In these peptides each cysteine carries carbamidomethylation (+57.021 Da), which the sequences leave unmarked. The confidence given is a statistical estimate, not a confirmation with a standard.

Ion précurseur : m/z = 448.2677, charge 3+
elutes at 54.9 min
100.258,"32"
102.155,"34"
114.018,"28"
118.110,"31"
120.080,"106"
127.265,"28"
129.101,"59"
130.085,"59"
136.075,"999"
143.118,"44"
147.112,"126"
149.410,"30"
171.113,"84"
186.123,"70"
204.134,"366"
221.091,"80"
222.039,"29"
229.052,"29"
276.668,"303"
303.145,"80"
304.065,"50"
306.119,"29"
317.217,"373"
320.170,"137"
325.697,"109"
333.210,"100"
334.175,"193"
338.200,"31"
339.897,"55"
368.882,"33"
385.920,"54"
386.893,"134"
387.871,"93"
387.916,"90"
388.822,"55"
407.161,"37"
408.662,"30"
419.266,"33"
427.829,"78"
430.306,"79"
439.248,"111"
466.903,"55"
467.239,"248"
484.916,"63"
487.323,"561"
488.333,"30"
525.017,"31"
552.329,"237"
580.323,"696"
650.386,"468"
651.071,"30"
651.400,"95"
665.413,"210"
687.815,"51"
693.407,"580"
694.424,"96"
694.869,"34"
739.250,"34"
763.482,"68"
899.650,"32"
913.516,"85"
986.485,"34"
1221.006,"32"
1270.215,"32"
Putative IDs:
1. YRFLLYGLLGK - 99%
Modifications: none
Formula: C67H103N15O14
Calculated monoisotopic mass: 1341.7809 Da
Share of listed intensity explained: 73%
Cleavages seen: 9 of 10
Source protein: Tenascin-X (TNXB, P22105)
Order not fixed by the main ion series: Y1-R2
Identified fragments: immonium Y 136.075, b4 580.323, b5 693.407, y5 487.323, y6 650.386, y3 317.217, y2 204.134, b3 467.239, a4 552.329, a5 665.413, internal-LYG 334.175, b2 320.170, y1 147.112, a3 439.248, y6^2 325.697, immonium F 120.080, internal-GL 171.113, b2-NH3 303.145, internal-YG 221.091, y4 430.306, y2-H2O 186.123, y1-NH3 130.085, y1-H2O 129.101, internal-GL-CO 143.118, b5-H2O^2 338.200

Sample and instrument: Origin (species): Homo sapiens. Digestion of the proteins employed trypsin. The data were collected using HCD fragmentation.